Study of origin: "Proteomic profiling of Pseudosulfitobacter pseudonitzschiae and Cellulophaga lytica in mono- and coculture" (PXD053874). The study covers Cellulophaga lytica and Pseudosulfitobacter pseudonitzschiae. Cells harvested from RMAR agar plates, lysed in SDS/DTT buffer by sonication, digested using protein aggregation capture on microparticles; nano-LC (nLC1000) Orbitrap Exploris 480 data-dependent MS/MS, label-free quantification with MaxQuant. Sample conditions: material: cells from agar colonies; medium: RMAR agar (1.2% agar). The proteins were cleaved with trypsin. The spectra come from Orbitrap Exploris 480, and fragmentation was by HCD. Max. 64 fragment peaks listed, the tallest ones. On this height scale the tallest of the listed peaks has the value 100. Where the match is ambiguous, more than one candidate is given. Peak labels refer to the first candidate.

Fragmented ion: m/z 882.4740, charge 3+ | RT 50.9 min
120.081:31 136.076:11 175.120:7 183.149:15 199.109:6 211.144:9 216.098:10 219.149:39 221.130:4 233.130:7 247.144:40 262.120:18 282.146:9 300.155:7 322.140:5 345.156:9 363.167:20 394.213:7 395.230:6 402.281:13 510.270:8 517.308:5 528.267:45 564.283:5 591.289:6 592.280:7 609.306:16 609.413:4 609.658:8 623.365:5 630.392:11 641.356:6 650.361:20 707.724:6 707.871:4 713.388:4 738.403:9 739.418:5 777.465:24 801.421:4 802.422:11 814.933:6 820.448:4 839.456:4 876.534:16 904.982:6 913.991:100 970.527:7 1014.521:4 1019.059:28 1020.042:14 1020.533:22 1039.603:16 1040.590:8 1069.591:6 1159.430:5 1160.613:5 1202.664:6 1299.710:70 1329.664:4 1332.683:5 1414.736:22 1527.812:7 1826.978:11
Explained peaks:
m/z 175.12: y1
m/z 402.28: y3
m/z 517.31: y4
m/z 630.39: y5
m/z 777.47: y6
m/z 876.53: y7
m/z 1039.60: y8
m/z 1202.66: y9
m/z 1299.71: y10
m/z 650.36: y10²⁺
m/z 1414.74: y11
m/z 707.87: y11²⁺
m/z 1527.81: y12
m/z 814.93: y13²⁺
m/z 1826.98: y15
m/z 913.99: y15²⁺
m/z 970.53: y16²⁺
m/z 1019.06: y17²⁺
m/z 1069.59: y18²⁺
m/z 247.14: b2
m/z 394.21: b3
m/z 609.31: b5
m/z 641.36: y10-H2O²⁺
m/z 904.98: y15-H2O²⁺
m/z 591.29: b5-H2O
m/z 592.28: b5-NH3
m/z 801.42: b7-H2O
m/z 802.42: b7-NH3
m/z 1329.66: b12-NH3
m/z 219.15: a2
m/z 183.15: internal PI-CO
m/z 199.11: internal TP
m/z 211.14: internal PI
m/z 216.10: internal NT
m/z 262.12: internal FN
m/z 282.15: internal PTT-H2O
m/z 300.16: internal PTT
m/z 345.16: internal FNT-H2O
m/z 363.17: internal FNT
m/z 528.27: internal PTTLD
m/z 120.08: imm(F)
m/z 136.08: imm(Y)
Top candidate: FVFNTPIPTTLDPYYVFIDKVR (prob. 99%)
PTMs: none
Elemental formula: C129H189N27O33
Theoretical neutral mass: 2644.3941 Da
Precursor error: +2.3 ppm
Intensity explained: 83%
Bond coverage: 18 of 21
Source protein: Alkyl hydroperoxide reductase/ Thiol specific antioxidant/ Mal allergen (Celly_2819, F0RBI6)
Observed mass: 2644.400 Da